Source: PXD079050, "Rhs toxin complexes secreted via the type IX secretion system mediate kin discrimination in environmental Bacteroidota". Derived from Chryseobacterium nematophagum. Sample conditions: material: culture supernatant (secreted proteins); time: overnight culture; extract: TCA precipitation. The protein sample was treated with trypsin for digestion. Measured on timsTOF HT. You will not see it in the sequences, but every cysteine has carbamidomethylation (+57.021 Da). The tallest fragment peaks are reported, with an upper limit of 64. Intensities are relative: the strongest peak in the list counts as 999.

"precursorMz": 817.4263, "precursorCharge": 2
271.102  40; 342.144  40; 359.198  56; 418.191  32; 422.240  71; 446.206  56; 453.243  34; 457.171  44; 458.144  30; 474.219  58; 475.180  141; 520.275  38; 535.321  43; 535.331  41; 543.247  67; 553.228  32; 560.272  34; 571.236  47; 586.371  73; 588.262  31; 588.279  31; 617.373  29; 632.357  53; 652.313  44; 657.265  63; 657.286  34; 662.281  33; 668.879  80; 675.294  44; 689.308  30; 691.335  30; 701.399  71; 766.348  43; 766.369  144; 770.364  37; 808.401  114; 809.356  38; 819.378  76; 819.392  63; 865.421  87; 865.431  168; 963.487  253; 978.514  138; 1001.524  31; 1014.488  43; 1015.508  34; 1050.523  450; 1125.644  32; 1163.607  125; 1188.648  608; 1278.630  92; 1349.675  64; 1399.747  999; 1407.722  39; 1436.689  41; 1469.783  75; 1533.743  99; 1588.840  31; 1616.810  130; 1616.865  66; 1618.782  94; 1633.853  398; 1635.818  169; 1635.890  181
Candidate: YAPNPLLVNM[+15.9949]VMAGK (50%); YAPNPLLVNMVM[+15.9949]AGK (50%)
Precursor neutral mass: 1632.838 Da
Fragment annotation, assuming the first: 652.313: y6; 766.348: y7; 865.431: y8; 978.514: y9; 1188.648: y11; 1399.747: y13; 446.206: b4; 543.247: b5; 1633.853: precursor; 422.240: int(PNPL); 535.321: int(PNPLL)